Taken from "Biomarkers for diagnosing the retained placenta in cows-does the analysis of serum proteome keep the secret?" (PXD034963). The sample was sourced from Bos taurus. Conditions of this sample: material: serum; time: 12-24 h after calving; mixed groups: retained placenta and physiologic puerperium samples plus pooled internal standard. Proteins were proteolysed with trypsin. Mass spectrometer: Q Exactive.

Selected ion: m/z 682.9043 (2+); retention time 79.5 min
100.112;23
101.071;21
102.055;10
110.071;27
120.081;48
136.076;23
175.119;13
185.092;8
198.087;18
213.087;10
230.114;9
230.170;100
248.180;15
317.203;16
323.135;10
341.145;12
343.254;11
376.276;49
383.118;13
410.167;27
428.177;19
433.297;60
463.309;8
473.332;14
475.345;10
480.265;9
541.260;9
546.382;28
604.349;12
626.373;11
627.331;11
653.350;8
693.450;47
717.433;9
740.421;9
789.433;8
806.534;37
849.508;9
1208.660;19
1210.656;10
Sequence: ETQSIIFLGK[TMT6plex], 0.99
Modifications: a TMT 6/10/11-plex tag on K10
Molecular formula: C60[13C]4H106N13[15N]O18
Mass error: +1.9 ppm
Explained intensity: 57%
Backbone bonds with an ion: 5 of 9
Precursor neutral mass: 1363.794 Da
Residues the ladder does not order: E1-I5
Fragment ions:
imm Q: 101.07
a1: 102.06
imm F: 120.08
b2-H2O: 213.09
internal-TQ: 230.11
whole tag: 230.17
b3-H2O: 341.15
y1: 376.28
b4-H2O: 428.18
y2: 433.30
b5-H2O: 541.26
y3: 546.38
y4: 693.45
y5: 806.53